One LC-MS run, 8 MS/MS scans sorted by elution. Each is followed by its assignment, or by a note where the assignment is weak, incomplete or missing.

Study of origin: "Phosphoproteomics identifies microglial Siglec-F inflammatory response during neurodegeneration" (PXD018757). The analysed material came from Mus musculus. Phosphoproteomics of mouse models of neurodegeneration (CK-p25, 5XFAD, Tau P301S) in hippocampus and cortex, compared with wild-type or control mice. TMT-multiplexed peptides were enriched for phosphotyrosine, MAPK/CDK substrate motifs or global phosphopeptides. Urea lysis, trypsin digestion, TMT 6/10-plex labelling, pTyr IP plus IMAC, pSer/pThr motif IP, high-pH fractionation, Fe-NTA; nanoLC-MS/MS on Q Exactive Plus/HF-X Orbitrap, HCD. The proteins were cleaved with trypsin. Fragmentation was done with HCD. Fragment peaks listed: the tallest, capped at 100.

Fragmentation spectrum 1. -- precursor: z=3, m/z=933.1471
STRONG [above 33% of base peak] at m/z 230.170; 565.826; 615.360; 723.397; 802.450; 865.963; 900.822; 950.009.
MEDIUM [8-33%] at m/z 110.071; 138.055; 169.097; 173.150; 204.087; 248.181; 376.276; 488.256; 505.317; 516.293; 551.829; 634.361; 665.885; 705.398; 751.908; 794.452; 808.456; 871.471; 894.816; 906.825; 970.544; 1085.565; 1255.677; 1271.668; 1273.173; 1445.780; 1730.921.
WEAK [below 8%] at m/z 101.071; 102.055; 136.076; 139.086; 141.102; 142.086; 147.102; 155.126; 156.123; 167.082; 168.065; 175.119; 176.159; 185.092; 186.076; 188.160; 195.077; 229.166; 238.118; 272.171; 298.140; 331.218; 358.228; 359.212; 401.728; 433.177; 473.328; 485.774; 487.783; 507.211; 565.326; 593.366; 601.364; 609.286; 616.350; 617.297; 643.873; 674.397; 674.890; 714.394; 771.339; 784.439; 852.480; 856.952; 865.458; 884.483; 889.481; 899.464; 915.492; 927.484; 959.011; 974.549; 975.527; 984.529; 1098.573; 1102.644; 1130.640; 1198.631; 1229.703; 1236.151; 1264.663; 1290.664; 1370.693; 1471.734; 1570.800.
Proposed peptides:
1. [+229.1629]-EEEK[+229.1629]GVVTNGLDVS[+79.9663]PAEEK[+229.1629] (prob. 90%)
Mods: a TMT 6/10/11-plex tag on the N-terminus, a TMT 6/10/11-plex tag on K4, phosphorylation on S14 and a TMT 6/10/11-plex tag on K19 | Bond coverage: 13 of 18 | Protein: Neurofilament medium polypeptide (Nefm, P08553)
Ion assignments: y(1) 376.28; y(2) 505.32; y(3) 634.36; y(4) 705.40; y(5) 802.45; y(5)^2+ 401.73; b(1) 359.21; b(2) 488.26; b(3) 617.30; b(4) 974.55; b(4)^2+ 487.78; b(5)^2+ 516.29; b(6) 1130.64; b(6)^2+ 565.83; b(7) 1229.70; b(7)^2+ 615.36; b(8)^2+ 665.89; y(3)-H2O 616.35; y(5)-H2O 784.44; y(6)-H3PO4 871.47; y(7)-H3PO4 970.54; y(7)-H3PO4^2+ 485.77; y(8)-H3PO4 1085.57; y(10)-H3PO4 1255.68; b(9)-NH3^2+ 714.39; b(12)-NH3^2+ 856.95; a(1) 331.22; a(6) 1102.64; precursor-NH3^3+ 927.48; int. PAE 298.14; imm E 102.06; whole tag 230.17

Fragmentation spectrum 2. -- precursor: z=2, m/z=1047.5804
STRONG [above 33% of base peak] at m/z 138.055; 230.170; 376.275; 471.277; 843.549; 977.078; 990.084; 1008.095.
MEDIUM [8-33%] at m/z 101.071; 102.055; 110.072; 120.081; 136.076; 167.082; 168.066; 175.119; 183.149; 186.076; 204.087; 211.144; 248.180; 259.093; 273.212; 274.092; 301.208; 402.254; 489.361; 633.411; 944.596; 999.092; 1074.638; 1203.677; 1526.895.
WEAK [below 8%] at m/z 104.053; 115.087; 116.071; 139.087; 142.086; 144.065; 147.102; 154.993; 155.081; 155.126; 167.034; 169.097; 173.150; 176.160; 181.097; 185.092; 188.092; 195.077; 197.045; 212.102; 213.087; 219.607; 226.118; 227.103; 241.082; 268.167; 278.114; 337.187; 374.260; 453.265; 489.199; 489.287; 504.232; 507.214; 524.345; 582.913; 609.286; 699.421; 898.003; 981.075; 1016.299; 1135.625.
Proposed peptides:
1. [+229.1629]-ATS[+79.9663]PLIEETPIGSIK[+229.1629] (prob. 70%)
2. [+229.1629]-ATSPLIEET[+79.9663]PIGSIK[+229.1629] (prob. 30%)
Localization is not certain.
Protein: Ankyrin-2 (Ank2, Q8C8R3)
Ion assignments (best match): y(1) 376.28; y(2) 489.36; y(4) 633.41; y(6) 843.55; y(7) 944.60; b(1) 301.21; b(2) 402.25; b(3)-H3PO4 471.28; a(1) 273.21; a(2) 374.26; int. PIG 268.17; imm E 102.06; whole tag 230.17

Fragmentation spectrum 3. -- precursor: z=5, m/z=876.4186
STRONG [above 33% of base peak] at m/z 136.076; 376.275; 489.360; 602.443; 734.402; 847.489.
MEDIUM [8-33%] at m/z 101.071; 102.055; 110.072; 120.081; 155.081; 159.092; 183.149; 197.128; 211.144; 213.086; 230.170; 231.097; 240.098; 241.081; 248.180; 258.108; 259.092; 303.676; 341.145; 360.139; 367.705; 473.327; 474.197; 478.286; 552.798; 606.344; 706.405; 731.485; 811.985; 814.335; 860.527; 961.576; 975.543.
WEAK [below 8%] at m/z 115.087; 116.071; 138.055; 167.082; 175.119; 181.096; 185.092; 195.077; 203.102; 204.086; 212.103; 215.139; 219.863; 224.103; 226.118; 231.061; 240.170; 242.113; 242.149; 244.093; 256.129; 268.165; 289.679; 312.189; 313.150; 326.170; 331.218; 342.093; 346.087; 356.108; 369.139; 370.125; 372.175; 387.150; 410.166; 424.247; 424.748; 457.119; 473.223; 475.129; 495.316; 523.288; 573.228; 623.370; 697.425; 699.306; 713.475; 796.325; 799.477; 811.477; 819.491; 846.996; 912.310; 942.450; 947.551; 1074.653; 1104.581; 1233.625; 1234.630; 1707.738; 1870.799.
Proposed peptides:
1. [+229.1629]-TFQQIQEEEDDDYPGSYS[+79.9663]PQDPSAGPLLTEELIK[+229.1629] (prob. 60%)
2. [+229.1629]-TFQQIQEEEDDDYPGS[+79.9663]YSPQDPSAGPLLTEELIK[+229.1629] (prob. 15%)
3. [+229.1629]-TFQQIQEEEDDDYPGSYSPQDPS[+79.9663]AGPLLTEELIK[+229.1629] (prob. 10%)
4. [+229.1629]-TFQQIQEEEDDDYPGSY[+79.9663]SPQDPSAGPLLTEELIK[+229.1629] (prob. 5%)
Localization is not certain.
Protein: Regulation of nuclear pre-mRNA domain-containing protein 1B (Rprd1b, Q9CSU0)
Ion assignments (best match): y(1) 376.28; y(2) 489.36; y(3) 602.44; y(4) 731.49; y(5) 860.53; y(6) 961.58; y(7) 1074.65; b(1) 331.22; b(2) 478.29; b(3) 606.34; b(4) 734.40; b(5) 847.49; b(6) 975.54; b(7) 1104.58; b(8) 1233.63; b(12) 1707.74; b(13) 1870.80; y(4)-H2O 713.48; a(4) 706.41; a(5) 819.49; a(6) 947.55; int. PG 155.08; int. PS-H2O 167.08; int. PL-CO 183.15; int. PS 185.09; int. LT-H2O 197.13; int. TE-CO 203.10; int. PL 211.14; int. DP 213.09; int. LT 215.14; int. PGS-H2O 224.10; int. PQ 226.12; int. DD 231.06; int. TE 231.10; int. QE-H2O 240.10; int. EE-H2O 241.08; int. PGS 242.11; int. QI 242.15; int. QD 244.09; int. PSA 256.13; int. QE 258.11; int. EE 259.09; int. GPL 268.17; int. PSAG 313.15; int. PQD 341.15; int. DDD 346.09; int. TEE 360.14; int. QEE-H2O 369.14; int. EEL 372.18; int. QEE 387.15; int. LTEE 473.22; int. EDDD 475.13; int. PSAGPL 523.29; imm Q 101.07; imm E 102.06; imm F 120.08; imm Y 136.08; whole tag 230.17; b(8) isotope 1234.63

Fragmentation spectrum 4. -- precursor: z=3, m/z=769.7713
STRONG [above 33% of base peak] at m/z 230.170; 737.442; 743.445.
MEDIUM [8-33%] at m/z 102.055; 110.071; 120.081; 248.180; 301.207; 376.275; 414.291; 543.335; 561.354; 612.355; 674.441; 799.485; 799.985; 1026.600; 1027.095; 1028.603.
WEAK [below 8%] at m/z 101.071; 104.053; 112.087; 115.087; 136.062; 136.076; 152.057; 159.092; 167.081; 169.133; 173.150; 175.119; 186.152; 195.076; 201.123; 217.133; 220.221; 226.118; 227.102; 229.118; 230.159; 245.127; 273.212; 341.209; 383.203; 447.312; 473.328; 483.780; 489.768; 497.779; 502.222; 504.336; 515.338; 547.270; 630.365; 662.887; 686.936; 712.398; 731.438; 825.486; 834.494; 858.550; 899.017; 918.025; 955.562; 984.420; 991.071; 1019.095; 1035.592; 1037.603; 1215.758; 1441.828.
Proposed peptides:
1. [+229.1629]-ALES[+79.9663]PERPFLAILGGAK[+229.1629] (prob. 99%)
Mods: a TMT 6/10/11-plex tag on the N-terminus, phosphorylation on S4 and a TMT 6/10/11-plex tag on K17 | Bond coverage: 10 of 16 | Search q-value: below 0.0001 | Protein: Phosphoglycerate kinase 1 (Pgk1, P09411)
Ion assignments: y(1) 376.28; y(2) 447.31; y(3) 504.34; y(4) 561.35; y(5) 674.44; y(10) 1215.76; y(13)^2+ 799.49; b(1) 301.21; b(2) 414.29; b(3) 543.34; b(4)-H3PO4 612.36; b(7)-H3PO4^2+ 497.78; a(1) 273.21; a(3) 515.34; int. PER 383.20; imm E 102.06; imm R-NH3 112.09; imm F 120.08; whole tag 230.17

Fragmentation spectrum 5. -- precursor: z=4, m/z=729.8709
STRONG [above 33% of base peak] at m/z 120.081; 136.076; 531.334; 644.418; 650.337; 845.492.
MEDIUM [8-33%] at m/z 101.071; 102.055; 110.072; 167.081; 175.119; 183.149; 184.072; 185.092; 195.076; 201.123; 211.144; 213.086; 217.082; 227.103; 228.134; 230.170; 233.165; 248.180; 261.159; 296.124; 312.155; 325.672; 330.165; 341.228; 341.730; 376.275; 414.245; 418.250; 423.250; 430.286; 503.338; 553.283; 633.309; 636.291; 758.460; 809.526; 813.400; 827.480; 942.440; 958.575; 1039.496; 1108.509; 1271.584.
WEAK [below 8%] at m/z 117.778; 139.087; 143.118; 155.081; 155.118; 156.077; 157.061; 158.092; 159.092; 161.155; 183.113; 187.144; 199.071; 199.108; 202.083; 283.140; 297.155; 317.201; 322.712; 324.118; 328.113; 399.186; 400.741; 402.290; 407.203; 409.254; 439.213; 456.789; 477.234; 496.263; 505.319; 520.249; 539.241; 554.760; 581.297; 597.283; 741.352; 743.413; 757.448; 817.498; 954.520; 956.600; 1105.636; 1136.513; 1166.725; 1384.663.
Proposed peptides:
1. [+229.1629]-STLINSLFLTDLYS[+79.9663]PEYPGPSHR (prob. 99%)
Mods: a TMT 6/10/11-plex tag on the N-terminus and phosphorylation on S14 | Bond coverage: 15 of 22 | Protein: Septin-7 (Septin7, O55131)
Ion assignments: y(1) 175.12; y(4) 496.26; y(5) 553.28; y(6) 650.34; y(6)^2+ 325.67; y(7) 813.40; y(7)^2+ 407.20; y(8) 942.44; y(9) 1039.50; y(9)^2+ 520.25; y(20)^4+ 597.28; b(1) 317.20; b(2) 418.25; b(3) 531.33; b(4) 644.42; b(5) 758.46; b(6) 845.49; b(7) 958.58; b(8) 1105.64; y(1)-NH3 158.09; y(6)-NH3 633.31; y(10)-H3PO4 1108.51; y(10)-H3PO4^2+ 554.76; y(11)-H3PO4 1271.58; y(11)-H3PO4^2+ 636.29; y(12)-H3PO4 1384.66; b(6)-H2O 827.48; a(3) 503.34; a(6) 817.50; int. PG 155.08; int. PS-H2O 167.08; int. SL-H2O 183.11; int. NS-H2O 184.07; int. PS 185.09; int. TD-H2O 199.07; int. PE-CO 199.11; int. SL 201.12; int. NS 202.08; int. TD 217.08; int. PE 227.10; int. IN 228.13; int. LF-CO 233.17; int. LF 261.16; int. LTD-H2O 312.16; int. LTD 330.17; int. FLTD 477.23; imm E 102.06; imm H 110.07; imm F 120.08; imm Y 136.08; whole tag 230.17

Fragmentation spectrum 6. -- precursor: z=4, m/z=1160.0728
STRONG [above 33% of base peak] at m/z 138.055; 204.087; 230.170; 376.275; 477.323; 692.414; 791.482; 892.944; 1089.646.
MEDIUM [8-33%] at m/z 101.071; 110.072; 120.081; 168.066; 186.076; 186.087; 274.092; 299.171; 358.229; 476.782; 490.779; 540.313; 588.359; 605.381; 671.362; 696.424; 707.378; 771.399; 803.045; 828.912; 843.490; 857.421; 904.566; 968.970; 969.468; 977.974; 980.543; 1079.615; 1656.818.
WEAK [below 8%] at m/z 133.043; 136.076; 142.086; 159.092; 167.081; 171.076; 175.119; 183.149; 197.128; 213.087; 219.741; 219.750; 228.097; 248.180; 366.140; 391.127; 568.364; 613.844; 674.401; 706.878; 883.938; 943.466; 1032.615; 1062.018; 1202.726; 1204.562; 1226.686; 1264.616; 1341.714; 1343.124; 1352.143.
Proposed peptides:
1. [+229.1629]-QPLQFHVFDAEDGATS[+79.9663]PSSDTFLGSTEC[+57.0215]TLGQIVSQTK[+229.1629] (prob. 75%)
2. [+229.1629]-QPLQFHVFDAEDGATSPSS[+79.9663]DTFLGSTEC[+57.0215]TLGQIVSQTK[+229.1629] (prob. 5%)
3. [+229.1629]-QPLQFHVFDAEDGATSPSSDTFLGS[+79.9663]TEC[+57.0215]TLGQIVSQTK[+229.1629] (prob. 5%)
Localization is not certain.
Protein: Copine-6 (Cpne6, Q9Z140)
Ion assignments (best match): y(1) 376.28; y(2) 477.32; y(3) 605.38; y(4) 692.41; y(5) 791.48; y(6) 904.57; y(7) 1032.62; y(8) 1089.65; y(9) 1202.73; b(1) 358.23; b(3) 568.36; b(4) 696.42; b(5) 843.49; b(6) 980.54; b(6)^2+ 490.78; b(7) 1079.62; b(7)^2+ 540.31; b(8) 1226.69; b(8)^2+ 613.84; b(9) 1341.71; b(9)^2+ 671.36; b(10)^2+ 706.88; b(11)^2+ 771.40; b(12) 1656.82; b(12)^2+ 828.91; b(13)^2+ 857.42; b(14)^2+ 892.94; b(15)^2+ 943.47; y(3)-NH3 588.36; y(4)-H2O 674.40; b(14)-H2O^2+ 883.94; b(16)-H3PO4^2+ 977.97; int. GQ 186.09; int. LGQ 299.17; int. TEC[+57.0215] 391.13; imm Q 101.07; imm H 110.07; imm F 120.08; imm C(cam) 133.04; whole tag 230.17

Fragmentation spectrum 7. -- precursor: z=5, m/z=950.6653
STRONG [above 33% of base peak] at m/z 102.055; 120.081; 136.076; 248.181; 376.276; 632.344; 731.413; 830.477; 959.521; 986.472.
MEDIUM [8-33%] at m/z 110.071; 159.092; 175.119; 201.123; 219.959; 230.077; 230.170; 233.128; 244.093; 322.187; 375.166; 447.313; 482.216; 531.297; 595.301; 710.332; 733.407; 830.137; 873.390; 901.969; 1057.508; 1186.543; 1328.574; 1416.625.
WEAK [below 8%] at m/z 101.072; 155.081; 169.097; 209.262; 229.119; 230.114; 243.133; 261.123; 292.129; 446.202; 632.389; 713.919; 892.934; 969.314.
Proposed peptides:
1. [+229.1629]-VSDTVVEPYNATLSVHQLVENTDETYSIDNEALYDIC[+57.0215]FR (prob. 90%)
Mods: a TMT 6/10/11-plex tag on the N-terminus and carbamidomethylation on C37 | Bond coverage: 14 of 38 | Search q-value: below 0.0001 | Protein: Tubulin beta-2A chain (Tubb2a, Q7TMM9)
Ion assignments: y(1) 175.12; y(2) 322.19; y(3) 482.22; y(4) 595.30; y(5) 710.33; y(6) 873.39; y(7) 986.47; y(8) 1057.51; y(9) 1186.54; b(3) 531.30; b(4) 632.34; b(5) 731.41; b(6) 830.48; b(7) 959.52; int. TV 201.12; int. VE 229.12; int. DN 230.08; int. PY-CO 233.13; int. EN 244.09; int. PY 261.12; int. PYN 375.17; int. PYNA 446.20; imm Q 101.07; imm E 102.06; imm H 110.07; imm F 120.08; imm Y 136.08; whole tag 230.17

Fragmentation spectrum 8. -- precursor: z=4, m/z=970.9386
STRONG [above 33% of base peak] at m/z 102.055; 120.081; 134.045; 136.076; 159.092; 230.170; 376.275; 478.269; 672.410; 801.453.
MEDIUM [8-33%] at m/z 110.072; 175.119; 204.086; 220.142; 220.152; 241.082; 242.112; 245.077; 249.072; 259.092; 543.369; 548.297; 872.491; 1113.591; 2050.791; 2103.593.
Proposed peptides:
1. [+229.1629]-LTVEEAT[+79.9663]ASVSEGGGLQGISMK[+229.1629]DSDEEDEEDD (prob. 35%)
2. [+229.1629]-LTVEEATAS[+79.9663]VSEGGGLQGISMK[+229.1629]DSDEEDEEDD (prob. 10%)
3. [+229.1629]-LTVEEATASVSEGGGLQGIS[+79.9663]MK[+229.1629]DSDEEDEEDD (prob. 5%)
4. [+229.1629]-LTVEEATASVSEGGGLQGISMK[+229.1629]DS[+79.9663]DEEDEEDD (prob. 5%)
Localization is not certain.
Ion assignments (best match): y(1) 134.05; y(2) 249.07; b(3) 543.37; b(4) 672.41; b(5) 801.45; b(6) 872.49; b(9)-H3PO4 1113.59; imm E 102.06; whole tag 230.17